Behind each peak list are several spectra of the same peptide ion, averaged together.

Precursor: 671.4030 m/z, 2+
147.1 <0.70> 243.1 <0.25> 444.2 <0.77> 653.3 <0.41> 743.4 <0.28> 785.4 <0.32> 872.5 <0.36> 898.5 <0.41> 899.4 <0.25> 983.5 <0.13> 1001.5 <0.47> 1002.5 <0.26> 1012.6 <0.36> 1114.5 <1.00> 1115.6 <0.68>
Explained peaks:
147.1,y1
444.2,y4
743.4,y7
872.5,y8
1001.5,y9
1114.5,y10
785.4,b7
898.5,b8
983.5,y9-18
899.4,b8+i
1002.5,y9+i
1115.6,y10+i
Best hit: KVLEEVSILPSK
Chance of being right: 0.99
Modifications: none
Elemental formula: C61H108N14O19
Monoisotopic mass: 1340.7915 Da
Explained intensity: 85%
Residues the ladder does not order: K1-V2, V6-S7, L9-S11

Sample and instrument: The specimen is from Zea mays. Fragmentation: HCD. Fragment masses are of low resolution, good to about 0.5 m/z.